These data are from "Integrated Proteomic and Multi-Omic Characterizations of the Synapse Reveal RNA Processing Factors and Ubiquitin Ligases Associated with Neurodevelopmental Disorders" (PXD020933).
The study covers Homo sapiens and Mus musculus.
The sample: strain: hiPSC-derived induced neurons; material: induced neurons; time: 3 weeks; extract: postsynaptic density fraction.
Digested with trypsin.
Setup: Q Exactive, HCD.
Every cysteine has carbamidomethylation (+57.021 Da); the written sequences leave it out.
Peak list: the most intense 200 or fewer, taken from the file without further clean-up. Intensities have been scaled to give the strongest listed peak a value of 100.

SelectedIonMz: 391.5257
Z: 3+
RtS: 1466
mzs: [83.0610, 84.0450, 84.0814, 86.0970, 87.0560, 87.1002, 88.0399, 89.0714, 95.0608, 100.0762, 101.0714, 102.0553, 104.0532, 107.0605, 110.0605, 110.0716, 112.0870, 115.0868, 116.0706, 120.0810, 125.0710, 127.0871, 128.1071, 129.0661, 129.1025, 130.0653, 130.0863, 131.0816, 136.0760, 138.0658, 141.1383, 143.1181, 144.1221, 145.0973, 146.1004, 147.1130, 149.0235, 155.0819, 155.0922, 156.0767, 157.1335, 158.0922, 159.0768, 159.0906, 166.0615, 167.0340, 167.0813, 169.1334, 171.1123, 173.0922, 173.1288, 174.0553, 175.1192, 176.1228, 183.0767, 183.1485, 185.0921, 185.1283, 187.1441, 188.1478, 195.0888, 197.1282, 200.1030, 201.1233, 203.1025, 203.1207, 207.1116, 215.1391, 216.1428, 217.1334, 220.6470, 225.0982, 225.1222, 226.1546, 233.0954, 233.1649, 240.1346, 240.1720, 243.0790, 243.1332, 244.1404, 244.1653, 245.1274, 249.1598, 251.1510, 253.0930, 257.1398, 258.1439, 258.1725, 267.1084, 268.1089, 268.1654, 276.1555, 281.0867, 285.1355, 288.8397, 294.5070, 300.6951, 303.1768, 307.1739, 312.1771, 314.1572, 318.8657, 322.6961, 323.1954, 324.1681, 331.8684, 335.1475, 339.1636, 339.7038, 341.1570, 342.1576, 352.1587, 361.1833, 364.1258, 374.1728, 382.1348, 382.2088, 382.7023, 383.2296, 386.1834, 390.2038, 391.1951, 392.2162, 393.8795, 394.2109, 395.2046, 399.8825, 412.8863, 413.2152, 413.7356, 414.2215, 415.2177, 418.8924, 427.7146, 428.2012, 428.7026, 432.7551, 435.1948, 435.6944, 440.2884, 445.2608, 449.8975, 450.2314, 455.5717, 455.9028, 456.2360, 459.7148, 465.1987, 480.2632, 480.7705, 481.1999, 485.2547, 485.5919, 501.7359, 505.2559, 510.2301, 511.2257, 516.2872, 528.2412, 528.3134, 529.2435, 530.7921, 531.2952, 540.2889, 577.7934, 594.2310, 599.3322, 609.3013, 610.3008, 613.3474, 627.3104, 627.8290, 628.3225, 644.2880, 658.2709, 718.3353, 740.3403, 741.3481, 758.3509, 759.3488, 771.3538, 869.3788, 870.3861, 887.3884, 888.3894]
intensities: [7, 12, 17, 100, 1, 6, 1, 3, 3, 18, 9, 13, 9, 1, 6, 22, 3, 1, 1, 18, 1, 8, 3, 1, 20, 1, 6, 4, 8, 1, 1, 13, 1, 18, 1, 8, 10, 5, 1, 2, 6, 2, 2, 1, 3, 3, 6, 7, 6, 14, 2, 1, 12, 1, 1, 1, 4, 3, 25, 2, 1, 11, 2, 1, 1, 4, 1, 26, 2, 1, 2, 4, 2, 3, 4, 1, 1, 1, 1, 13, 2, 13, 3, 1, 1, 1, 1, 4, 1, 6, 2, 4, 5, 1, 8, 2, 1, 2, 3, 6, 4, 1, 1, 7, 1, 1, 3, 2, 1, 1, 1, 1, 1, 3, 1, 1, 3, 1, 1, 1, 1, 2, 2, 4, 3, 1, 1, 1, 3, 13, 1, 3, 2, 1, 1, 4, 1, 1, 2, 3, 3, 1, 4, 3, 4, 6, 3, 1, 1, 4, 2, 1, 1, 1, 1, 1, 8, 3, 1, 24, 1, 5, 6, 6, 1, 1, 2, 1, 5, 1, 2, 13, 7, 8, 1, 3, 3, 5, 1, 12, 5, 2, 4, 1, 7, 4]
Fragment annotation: 84.05 is imm(E-H2O), 84.08 is imm(K-NH3), 86.10 is imm(L/I), 87.10 is imm(L/I) 13C, 102.06 is imm(E), 104.05 is imm(M), 110.07 is imm(H), 129.10 is y1-H2O, 130.09 is y1-NH3, 145.10 is a2, 146.10 is a2 13C, 147.11 is y1, 155.08 is b2-H2O, 173.09 is b2, 207.11 is y3^2, 258.14 is y2-H2O, 268.17 is b3-H2O, 276.16 is y2, 314.16 is y5^2, 364.13 is N(deam)HE-H2O internal, 374.17 is LEM internal, 382.13 is N(deam)HE internal, 395.20 is y3-H2O, 413.22 is y3, 414.22 is y3 13C, 415.22 is b4, 435.19 is y7-H2O^2, 510.23 is y4-H2O, 528.24 is y4, 529.24 is y4 13C, 609.30 is y5-H2O, 610.30 is y5-H2O 13C, 627.31 is y5, 740.34 is y6-H2O, 741.35 is y6-H2O 13C, 758.35 is y6, 759.35 is y6 13C, 869.38 is y7-H2O, 870.39 is y7-H2O 13C, 887.39 is y7, 888.39 is y7 13C
Proposed sequence: ATLEMVN(deam)HEK
Est. probability: 0.99
Modified residues: deamidation on N7
Molecular formula: C49H81N13O18S
Error: +0.8 ppm
Matched intensity: 44%
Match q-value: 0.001
Order not shown by the fragments: A1-T2